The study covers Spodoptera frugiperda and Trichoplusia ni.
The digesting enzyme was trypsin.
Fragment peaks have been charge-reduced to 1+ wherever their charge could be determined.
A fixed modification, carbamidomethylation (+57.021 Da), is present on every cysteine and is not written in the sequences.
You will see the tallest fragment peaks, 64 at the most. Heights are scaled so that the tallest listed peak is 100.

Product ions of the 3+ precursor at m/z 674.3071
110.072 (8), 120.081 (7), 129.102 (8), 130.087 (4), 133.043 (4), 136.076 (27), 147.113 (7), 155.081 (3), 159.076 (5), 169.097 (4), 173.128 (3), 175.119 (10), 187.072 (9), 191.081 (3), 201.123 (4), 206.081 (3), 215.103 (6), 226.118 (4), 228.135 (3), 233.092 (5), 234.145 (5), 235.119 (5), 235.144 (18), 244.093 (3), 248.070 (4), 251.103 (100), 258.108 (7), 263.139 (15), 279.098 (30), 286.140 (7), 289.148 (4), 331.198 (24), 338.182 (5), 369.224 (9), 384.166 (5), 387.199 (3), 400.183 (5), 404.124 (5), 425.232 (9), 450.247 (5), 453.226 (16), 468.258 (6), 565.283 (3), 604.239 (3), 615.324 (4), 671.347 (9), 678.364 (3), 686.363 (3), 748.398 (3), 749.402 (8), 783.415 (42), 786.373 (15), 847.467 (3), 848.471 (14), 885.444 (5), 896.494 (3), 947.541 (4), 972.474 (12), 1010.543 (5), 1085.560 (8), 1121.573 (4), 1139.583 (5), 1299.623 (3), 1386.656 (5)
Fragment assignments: 110.072 H immonium, 120.081 F immonium, 129.102 y_1-H2O, 130.087 y_1-NH3, 133.043 C(cam) immonium, 136.076 Y immonium, 147.113 y_1, 159.076 internal AS, 169.097 internal PA, 187.072 internal DA, 215.103 internal VD, 226.118 y_4-NH3++, 228.135 internal NL, 234.145 y_2, 235.119 internal HP, 235.144 internal YV-CO, 244.093 internal EN, 248.070 internal SC, 251.103 a_2, 258.108 internal DAA, 263.139 internal YV, 279.098 b_2, 286.140 internal VDA, 331.198 y_3, 404.124 internal CEN, 450.247 y_4-H2O, 453.226 internal PAFH, 468.258 y_4, 615.324 y_5, 686.363 y_6, 783.415 y_7, 896.494 y_8, 1010.543 y_9, 1121.573 y_10-H2O, 1139.583 y_10, 1299.623 y_11, 1386.656 y_12
Top candidate: DYVDAASCENLPAFHPSK, probability 99%
Mods: only the fixed ones | Chemical formula: C88H129N23O30S | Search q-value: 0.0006